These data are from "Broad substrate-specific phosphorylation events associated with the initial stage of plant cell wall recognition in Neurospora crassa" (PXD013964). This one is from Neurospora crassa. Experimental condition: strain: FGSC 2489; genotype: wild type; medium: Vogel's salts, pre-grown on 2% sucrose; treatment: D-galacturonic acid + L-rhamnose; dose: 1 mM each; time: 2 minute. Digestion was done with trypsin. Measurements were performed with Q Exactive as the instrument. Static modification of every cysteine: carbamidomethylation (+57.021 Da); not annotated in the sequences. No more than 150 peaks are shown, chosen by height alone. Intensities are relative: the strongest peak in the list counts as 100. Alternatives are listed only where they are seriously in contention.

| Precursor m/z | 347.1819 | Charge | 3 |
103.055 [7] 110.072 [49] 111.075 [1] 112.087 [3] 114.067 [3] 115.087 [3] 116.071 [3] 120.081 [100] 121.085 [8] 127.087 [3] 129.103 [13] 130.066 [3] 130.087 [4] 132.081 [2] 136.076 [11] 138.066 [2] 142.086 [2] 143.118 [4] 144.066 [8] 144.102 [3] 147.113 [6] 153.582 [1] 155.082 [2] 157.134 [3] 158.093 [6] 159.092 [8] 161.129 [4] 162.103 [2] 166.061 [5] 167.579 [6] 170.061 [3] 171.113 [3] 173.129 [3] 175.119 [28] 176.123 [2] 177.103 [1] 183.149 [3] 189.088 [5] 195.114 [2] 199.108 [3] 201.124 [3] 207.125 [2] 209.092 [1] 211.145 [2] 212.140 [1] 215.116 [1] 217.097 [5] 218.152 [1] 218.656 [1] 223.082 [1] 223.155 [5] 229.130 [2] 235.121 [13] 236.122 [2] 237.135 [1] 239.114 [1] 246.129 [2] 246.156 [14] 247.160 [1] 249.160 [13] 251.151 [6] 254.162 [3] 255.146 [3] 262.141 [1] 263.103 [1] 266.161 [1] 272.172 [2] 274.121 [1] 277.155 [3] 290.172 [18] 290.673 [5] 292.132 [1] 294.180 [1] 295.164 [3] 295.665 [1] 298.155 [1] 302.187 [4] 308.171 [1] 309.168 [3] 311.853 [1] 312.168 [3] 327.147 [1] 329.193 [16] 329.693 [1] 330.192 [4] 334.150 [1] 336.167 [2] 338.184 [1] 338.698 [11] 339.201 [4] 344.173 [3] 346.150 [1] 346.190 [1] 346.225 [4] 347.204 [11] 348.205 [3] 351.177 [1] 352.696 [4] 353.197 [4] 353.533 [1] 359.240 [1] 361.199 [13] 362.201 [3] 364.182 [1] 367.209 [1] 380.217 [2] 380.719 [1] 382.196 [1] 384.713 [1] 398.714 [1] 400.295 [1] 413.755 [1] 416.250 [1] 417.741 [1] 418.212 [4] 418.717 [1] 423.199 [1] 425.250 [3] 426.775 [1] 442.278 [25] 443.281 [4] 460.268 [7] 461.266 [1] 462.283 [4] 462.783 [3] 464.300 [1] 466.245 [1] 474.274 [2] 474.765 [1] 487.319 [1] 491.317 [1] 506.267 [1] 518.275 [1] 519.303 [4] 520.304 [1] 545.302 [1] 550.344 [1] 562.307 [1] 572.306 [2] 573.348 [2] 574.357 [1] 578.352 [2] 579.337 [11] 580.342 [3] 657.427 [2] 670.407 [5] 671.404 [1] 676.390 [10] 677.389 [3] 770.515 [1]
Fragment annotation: 175.119 y1+, 272.172 y2+, 329.193 y3+, 442.278 y4+, 579.337 y5+, 290.172 y5++, 676.390 y6+, 338.698 y6++, 263.103 b2+, 158.093 y1-NH3+, 254.162 y2-H2O+, 255.146 y2-NH3+, 312.168 y3-NH3+, 425.250 y4-NH3+, 562.307 y5-NH3+, 380.217 y7-H2O++, 127.087 int(GP-CO), 143.118 int(LG-CO), 155.082 int(GP), 171.113 int(LG), 199.108 int(TP), 207.125 int(PH-CO), 223.155 int(HL-CO), 235.121 int(PH), 251.151 int(HL), 308.171 int(HLG), 336.167 int(TPH), 348.205 int(PHL), 110.072 imm. H, 112.087 imm. R-NH3, 120.081 imm. F, 111.075 imm. H iso1, 121.085 imm. F iso1, 176.123 y1+ iso1, 236.122 int(PH) iso1, 290.673 y5++ iso1, 339.201 y6++ iso1, 380.719 y7-H2O++ iso1, 443.281 y4+ iso1, 580.342 y5+ iso1, 677.389 y6+ iso1
Leading candidate: FDTPHLGPR, 0.99
Modifications: none
Share of listed intensity explained: 56%
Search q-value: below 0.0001
Taxon: Neurospora crassa
Observed mass: 1038.524 Da
Stretches of unproven order: F1-D2